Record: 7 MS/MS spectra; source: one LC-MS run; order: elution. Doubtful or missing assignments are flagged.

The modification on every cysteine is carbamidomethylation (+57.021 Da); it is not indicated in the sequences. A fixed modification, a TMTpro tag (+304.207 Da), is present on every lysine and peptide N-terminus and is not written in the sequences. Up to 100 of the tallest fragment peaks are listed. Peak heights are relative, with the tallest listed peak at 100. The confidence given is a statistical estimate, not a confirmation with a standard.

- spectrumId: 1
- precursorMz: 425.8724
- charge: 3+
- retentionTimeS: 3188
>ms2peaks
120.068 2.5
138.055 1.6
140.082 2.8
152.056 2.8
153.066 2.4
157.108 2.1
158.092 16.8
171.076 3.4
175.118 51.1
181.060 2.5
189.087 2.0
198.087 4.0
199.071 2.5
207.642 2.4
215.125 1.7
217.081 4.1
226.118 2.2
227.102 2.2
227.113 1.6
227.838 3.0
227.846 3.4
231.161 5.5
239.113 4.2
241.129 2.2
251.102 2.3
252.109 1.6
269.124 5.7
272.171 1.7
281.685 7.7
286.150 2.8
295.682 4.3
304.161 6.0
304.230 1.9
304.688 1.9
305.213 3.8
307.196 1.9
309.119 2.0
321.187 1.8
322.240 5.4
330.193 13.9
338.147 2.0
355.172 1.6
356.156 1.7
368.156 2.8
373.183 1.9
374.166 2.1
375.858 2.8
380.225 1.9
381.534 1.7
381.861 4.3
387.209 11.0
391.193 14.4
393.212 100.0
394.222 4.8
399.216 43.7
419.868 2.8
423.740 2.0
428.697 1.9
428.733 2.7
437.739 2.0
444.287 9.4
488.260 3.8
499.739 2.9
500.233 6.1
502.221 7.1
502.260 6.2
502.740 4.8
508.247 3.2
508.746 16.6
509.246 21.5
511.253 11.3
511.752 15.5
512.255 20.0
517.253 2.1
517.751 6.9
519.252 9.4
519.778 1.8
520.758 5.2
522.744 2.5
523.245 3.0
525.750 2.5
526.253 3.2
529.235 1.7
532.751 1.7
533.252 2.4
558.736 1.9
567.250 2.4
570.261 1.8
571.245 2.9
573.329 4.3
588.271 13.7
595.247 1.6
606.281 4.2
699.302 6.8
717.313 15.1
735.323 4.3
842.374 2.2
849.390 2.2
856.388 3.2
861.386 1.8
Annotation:
* 175.118 = y1 +R
* 304.161 = y2 +E
* 391.193 = y3 +S
* 519.252 = y4 +Q
* 231.161 = b1^2 +R
* 295.682 = b2^2 +E
* 157.108 = y1-H2O
* 158.092 = y1-NH3
* 286.150 = y2-H2O
* 373.183 = y3-H2O
* 374.166 = y3-NH3
* 502.221 = y4-NH3
* 588.271 = y5-H3PO4
* 717.313 = y6-H3PO4
* 573.329 = b2-NH3
* 330.193 = b3-H3PO4^2
* 394.222 = b4-H3PO4^2
* 437.739 = b5-H3PO4^2
* 502.260 = b6-H3PO4^2
* 393.212 = precursor-H3PO4^3
* 419.868 = precursor-H2O^3
* 189.087 = SE-CO internal
* 199.071 = SE-H2O internal
* 217.081 = SE internal
* 305.213 = whole tag
Leading candidate: RES[Phospho]QSER 0.95

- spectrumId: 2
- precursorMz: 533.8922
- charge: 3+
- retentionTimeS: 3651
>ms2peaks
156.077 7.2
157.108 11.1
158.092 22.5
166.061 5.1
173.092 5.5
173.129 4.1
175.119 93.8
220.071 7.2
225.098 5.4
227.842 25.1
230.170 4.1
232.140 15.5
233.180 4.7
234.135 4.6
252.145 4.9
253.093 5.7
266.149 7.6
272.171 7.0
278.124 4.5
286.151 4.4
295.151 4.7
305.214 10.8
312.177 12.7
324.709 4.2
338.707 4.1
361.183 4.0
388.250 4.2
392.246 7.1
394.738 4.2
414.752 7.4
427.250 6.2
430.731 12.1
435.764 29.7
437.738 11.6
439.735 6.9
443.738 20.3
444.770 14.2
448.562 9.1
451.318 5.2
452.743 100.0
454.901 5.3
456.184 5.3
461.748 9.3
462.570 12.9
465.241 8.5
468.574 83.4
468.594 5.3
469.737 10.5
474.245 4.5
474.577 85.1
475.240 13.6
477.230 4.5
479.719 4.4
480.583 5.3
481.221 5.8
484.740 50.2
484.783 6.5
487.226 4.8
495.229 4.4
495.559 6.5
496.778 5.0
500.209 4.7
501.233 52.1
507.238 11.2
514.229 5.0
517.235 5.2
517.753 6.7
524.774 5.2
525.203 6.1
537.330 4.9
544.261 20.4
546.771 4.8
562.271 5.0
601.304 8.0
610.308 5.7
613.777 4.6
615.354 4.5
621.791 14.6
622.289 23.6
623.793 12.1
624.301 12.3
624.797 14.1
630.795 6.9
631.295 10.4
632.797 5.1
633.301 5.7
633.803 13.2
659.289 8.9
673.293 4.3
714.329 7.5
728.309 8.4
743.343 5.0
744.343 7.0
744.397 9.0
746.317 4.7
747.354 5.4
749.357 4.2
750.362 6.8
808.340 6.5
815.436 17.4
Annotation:
* 175.119 = y1 +R
* 312.177 = y2 +H
* 475.240 = y3 +Y
* 392.246 = b1 +S
* 338.707 = b3^2 +QR
* 479.719 = b5^2 +S[Phospho]D
* 157.108 = y1-H2O
* 158.092 = y1-NH3
* 295.151 = y2-NH3
* 544.261 = y4-H3PO4
* 659.289 = y5-H3PO4
* 430.731 = b5-H3PO4^2
* 514.229 = b6-H3PO4^2
* 501.233 = precursor-H3PO4^3
* 305.214 = whole tag
Leading candidate: SQRS[Phospho]DS[Phospho]YHR 0.75; else S[Phospho]QRSDS[Phospho]YHR 0.10; else anything else 0.15

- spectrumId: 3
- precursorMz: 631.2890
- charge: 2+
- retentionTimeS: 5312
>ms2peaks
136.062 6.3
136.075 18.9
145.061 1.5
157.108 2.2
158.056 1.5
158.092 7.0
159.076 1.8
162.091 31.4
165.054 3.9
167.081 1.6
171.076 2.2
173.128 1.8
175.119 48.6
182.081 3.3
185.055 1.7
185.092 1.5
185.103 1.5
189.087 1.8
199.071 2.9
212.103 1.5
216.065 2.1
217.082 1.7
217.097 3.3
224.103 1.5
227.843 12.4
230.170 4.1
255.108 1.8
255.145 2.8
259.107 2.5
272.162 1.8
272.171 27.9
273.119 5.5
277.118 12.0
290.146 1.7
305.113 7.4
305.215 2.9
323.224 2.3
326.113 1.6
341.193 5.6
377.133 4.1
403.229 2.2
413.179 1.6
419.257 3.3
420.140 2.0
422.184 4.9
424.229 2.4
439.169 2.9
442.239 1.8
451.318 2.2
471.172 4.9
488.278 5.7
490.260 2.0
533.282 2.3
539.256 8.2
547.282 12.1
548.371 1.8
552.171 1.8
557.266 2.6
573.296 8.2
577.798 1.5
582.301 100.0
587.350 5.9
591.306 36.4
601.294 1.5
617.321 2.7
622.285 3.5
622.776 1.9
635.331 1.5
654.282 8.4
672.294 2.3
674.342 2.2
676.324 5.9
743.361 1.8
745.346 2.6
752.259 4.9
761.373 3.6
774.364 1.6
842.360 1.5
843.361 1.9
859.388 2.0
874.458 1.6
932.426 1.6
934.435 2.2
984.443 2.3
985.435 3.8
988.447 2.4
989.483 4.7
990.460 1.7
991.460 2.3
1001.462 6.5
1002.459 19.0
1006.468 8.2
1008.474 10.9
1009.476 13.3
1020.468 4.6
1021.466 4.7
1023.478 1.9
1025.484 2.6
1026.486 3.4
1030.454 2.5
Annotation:
* 175.119 = y1 +R
* 290.146 = y2 +D
* 403.229 = y3 +L
* 490.260 = y4 +S
* 547.282 = y5 +G
* 676.324 = y6 +E
* 419.257 = b1 +N
* 157.108 = y1-H2O
* 158.092 = y1-NH3
* 273.119 = y2-NH3
* 745.346 = y7-H3PO4
* 488.278 = b2-H3PO4
* 617.321 = b3-H3PO4
* 674.342 = b4-H3PO4
* 761.373 = b5-H3PO4
* 874.458 = b6-H3PO4
* 989.483 = b7-H3PO4
* 582.301 = precursor-H3PO4^2
* 622.285 = precursor-H2O^2
* 622.776 = precursor-NH3^2
* 305.215 = whole tag
Leading candidate: NS[Phospho]EGSLDR 0.99

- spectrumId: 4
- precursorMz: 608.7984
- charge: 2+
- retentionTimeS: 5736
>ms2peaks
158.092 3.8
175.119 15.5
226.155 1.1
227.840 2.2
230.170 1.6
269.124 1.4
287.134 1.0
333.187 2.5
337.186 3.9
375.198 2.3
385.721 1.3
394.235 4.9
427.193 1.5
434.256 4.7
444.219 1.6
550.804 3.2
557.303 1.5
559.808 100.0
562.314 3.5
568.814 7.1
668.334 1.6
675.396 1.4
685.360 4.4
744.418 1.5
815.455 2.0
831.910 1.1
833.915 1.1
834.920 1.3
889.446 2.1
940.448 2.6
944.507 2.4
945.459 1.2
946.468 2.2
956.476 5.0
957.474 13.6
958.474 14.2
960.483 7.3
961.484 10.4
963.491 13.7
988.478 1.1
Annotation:
* 175.119 = y1 +R
* 375.198 = y3 +AE
* 434.256 = b1 +E
* 562.314 = b2 +Q
* 675.396 = b3 +L
* 158.092 = y1-NH3
* 287.134 = y2-NH3
* 444.219 = y4-H3PO4
* 557.303 = y5-H3PO4
* 685.360 = y6-H3PO4
* 744.418 = b4-H3PO4
* 815.455 = b5-H3PO4
* 944.507 = b6-H3PO4
* 559.808 = precursor-H3PO4^2
Leading candidate: EQLS[Phospho]AER 0.85; else anything else 0.15

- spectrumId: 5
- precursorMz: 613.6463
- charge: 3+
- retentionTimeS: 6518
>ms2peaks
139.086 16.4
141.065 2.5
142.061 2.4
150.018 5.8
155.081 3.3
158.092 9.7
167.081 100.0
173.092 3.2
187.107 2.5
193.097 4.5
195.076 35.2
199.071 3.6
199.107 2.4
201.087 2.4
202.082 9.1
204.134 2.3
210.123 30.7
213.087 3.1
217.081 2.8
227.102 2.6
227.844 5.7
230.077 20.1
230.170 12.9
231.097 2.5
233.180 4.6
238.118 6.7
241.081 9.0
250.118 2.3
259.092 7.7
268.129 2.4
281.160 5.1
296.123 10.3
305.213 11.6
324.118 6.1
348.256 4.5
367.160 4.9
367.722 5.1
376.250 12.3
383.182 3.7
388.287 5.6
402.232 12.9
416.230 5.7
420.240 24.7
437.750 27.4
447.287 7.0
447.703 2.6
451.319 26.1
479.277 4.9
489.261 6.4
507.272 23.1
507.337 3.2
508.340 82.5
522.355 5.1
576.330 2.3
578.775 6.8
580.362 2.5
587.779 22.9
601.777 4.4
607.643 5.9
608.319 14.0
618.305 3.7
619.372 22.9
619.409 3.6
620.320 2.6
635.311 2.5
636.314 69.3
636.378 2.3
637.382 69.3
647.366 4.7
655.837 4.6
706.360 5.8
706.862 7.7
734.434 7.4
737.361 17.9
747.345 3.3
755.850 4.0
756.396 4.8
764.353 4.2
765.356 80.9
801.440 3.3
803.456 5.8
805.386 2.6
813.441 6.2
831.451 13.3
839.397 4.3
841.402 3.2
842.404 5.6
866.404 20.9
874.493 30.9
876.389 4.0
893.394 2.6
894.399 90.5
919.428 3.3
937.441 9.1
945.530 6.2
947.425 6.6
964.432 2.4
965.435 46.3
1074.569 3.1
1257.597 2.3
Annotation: no assignments
Leading candidate: unassigned

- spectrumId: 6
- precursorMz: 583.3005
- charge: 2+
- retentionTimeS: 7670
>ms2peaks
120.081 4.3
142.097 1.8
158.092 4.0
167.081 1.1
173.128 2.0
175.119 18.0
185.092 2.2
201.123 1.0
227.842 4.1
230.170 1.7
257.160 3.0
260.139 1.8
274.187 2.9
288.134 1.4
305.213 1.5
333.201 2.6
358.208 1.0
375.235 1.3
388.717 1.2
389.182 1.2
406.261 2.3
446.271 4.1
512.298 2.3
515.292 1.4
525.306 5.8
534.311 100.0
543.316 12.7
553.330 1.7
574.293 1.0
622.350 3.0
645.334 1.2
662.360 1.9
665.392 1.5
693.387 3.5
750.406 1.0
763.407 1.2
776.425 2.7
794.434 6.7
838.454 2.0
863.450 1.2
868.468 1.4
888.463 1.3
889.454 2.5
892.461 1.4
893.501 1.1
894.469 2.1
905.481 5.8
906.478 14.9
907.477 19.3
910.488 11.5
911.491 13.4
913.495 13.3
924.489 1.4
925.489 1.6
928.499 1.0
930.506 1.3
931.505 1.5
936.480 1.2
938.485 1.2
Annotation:
* 175.119 = y1 +R
* 274.187 = y2 +V
* 375.235 = y3 +T
* 446.271 = y4 +A
* 406.261 = b1 +T
* 553.330 = b2 +F
* 158.092 = y1-NH3
* 257.160 = y2-NH3
* 358.208 = y3-NH3
* 515.292 = y5-H3PO4
* 662.360 = y6-H3PO4
* 622.350 = b3-H3PO4
* 693.387 = b4-H3PO4
* 794.434 = b5-H3PO4
* 893.501 = b6-H3PO4
* 534.311 = precursor-H3PO4^2
* 574.293 = precursor-H2O^2
* 173.128 = TV-CO internal
* 201.123 = TV internal
* 120.081 = imm F
* 305.213 = whole tag
Leading candidate: TFS[Phospho]ATVR 0.95

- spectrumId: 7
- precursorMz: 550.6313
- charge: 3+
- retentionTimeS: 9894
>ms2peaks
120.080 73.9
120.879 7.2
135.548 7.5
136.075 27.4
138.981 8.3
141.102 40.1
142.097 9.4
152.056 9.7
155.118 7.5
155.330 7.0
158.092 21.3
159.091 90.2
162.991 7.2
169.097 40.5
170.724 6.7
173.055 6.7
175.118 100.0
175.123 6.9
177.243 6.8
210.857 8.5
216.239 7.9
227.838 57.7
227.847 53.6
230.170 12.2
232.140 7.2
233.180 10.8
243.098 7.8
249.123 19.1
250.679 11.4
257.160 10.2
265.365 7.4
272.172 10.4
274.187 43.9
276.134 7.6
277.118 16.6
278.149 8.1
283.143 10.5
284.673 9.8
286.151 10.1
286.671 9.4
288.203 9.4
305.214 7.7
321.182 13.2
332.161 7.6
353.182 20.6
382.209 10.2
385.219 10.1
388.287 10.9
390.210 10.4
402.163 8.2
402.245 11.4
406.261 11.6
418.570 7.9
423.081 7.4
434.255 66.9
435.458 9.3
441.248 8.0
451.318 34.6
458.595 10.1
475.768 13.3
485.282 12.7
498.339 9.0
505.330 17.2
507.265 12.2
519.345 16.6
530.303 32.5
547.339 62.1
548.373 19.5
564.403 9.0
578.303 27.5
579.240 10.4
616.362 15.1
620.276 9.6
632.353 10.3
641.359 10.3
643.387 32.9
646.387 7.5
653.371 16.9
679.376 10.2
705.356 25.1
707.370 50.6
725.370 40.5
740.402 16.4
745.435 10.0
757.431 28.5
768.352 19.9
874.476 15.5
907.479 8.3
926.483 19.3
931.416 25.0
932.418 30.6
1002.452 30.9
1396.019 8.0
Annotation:
* 175.118 = y1 +R
* 288.203 = y2 +I
* 402.245 = y3 +N
* 530.303 = y4 +Q
* 643.387 = y5 +L
* 757.431 = y6 +N
* 434.255 = b1 +E
* 547.339 = b2 +I
* 707.370 = b3 +C
* 158.092 = y1-NH3
* 385.219 = y3-NH3
* 740.402 = y6-NH3
* 926.483 = y7-NH3
* 406.261 = a1
* 519.345 = a2
* 679.376 = a3
* 159.091 = imm W
* 305.214 = whole tag
Leading candidate: EICWNLQNIR 0.99

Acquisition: The sample is from Homo sapiens. The study identifies TBK1 phosphorylation targets linked to ALS/FTD by comparing isogenic induced pluripotent stem cell lines with different TBK1 genotypes, both as proliferating stem cells and as induced excitatory neurons. Samples were multiplexed with TMTpro 18-plex labels and analysed by phosphoproteomics normalised to protein abundance. Digestion: trypsin. The technique used to fragment the peptides was HCD.